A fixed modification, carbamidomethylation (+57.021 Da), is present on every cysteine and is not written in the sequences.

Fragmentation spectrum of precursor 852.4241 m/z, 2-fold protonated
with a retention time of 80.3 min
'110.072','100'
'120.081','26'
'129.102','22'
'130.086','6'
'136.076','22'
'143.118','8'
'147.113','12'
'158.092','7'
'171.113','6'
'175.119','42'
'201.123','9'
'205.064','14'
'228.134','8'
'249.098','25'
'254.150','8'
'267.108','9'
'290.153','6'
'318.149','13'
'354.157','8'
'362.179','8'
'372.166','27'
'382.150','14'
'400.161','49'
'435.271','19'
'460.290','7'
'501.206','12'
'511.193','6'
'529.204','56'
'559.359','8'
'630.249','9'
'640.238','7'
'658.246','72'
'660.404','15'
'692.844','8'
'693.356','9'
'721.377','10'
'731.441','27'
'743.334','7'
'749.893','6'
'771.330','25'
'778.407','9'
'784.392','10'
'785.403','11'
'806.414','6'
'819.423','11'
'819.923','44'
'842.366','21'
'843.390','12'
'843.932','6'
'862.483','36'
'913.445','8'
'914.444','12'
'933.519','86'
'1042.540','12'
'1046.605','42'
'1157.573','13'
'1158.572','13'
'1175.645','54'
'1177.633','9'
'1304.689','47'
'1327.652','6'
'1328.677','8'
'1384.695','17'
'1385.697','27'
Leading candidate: (+27.99)-FSHEEIAMATVTALR
Probability: 85%
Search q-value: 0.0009
Protein: Fructose-bisphosphate aldolase A (ALDOA, P04075)
Position in protein: 244-258
Observed mass: 1702.834 Da
Fragment assignments:
'110.072','100' <imm(H)>
'120.081','26' <imm(F)>
'129.102','22' <?>
'130.086','6' <?>
'136.076','22' <?>
'143.118','8' <?>
'147.113','12' <?>
'158.092','7' <y1-NH3>
'171.113','6' <?>
'175.119','42' <y1>
'201.123','9' <TV internal>
'205.064','14' <?>
'228.134','8' <?>
'249.098','25' <HE-H2O internal>
'254.150','8' <?>
'267.108','9' <HE internal>
'290.153','6' <?>
'318.149','13' <?>
'354.157','8' <?>
'362.179','8' <?>
'372.166','27' <a3>
'382.150','14' <b3-H2O>
'400.161','49' <b3>
'435.271','19' <?>
'460.290','7' <y4>
'501.206','12' <a4>
'511.193','6' <b4-H2O>
'529.204','56' <b4>
'559.359','8' <y5>
'630.249','9' <a5>
'640.238','7' <b5-H2O>
'658.246','72' <b5>
'660.404','15' <y6>
'692.844','8' <?>
'693.356','9' <?>
'721.377','10' <y13^2>
'731.441','27' <y7>
'743.334','7' <a6>
'749.893','6' <?>
'771.330','25' <b6>
'778.407','9' <?>
'784.392','10' <?>
'785.403','11' <?>
'806.414','6' <?>
'819.423','11' <?>
'819.923','44' <?>
'842.366','21' <b7>
'843.390','12' <?>
'843.932','6' <?>
'862.483','36' <y8>
'913.445','8' <?>
'914.444','12' <?>
'933.519','86' <y9>
'1042.540','12' <?>
'1046.605','42' <y10>
'1157.573','13' <?>
'1158.572','13' <?>
'1175.645','54' <y11>
'1177.633','9' <?>
'1304.689','47' <y12>
'1327.652','6' <?>
'1328.677','8' <?>
'1384.695','17' <?>
'1385.697','27' <?>

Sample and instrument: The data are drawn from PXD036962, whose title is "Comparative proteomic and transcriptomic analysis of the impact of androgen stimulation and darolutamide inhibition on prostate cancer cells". Origin (species): Homo sapiens. Sample conditions: strain: VCaP; material: prostate cancer cell line. Proteolysis was carried out with trypsin. Instrument = Q Exactive Plus; fragmentation = HCD.